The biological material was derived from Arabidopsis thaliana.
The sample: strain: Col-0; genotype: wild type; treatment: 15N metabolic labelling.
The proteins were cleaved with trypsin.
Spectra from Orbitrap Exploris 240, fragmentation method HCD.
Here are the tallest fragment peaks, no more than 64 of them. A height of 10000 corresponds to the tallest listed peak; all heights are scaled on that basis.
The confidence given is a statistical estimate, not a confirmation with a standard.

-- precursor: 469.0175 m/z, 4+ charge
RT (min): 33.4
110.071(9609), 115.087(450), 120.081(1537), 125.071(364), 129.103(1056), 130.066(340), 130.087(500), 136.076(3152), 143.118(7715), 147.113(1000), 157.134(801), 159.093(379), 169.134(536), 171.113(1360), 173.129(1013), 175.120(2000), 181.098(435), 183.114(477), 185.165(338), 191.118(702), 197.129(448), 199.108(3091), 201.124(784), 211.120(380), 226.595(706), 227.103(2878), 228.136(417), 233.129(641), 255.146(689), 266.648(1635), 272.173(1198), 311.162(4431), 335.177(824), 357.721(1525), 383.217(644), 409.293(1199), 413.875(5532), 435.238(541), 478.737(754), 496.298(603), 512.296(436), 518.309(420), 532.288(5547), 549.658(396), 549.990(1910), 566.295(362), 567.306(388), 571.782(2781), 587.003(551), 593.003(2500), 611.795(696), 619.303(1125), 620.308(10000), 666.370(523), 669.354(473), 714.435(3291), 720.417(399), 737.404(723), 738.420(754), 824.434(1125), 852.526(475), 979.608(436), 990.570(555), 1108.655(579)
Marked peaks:
mz,ion
175.120,y(1)
272.173,y(2)
435.238,y(3)
532.288,y(4)
266.648,y(4)++
669.354,y(5)
335.177,y(5)++
549.658,y(15)+++
227.103,b(2)
990.570,b(10)
255.146,y(2)-NH3
199.108,a(2)
228.136,internal-IGG
110.071,immonium H
136.076,immonium Y
Proposed sequence: PELARPVIGGLTHPYPR (prob. 0.90)
Precursor mass error: +2.1 ppm
Precursor neutral mass: 1872.041 Da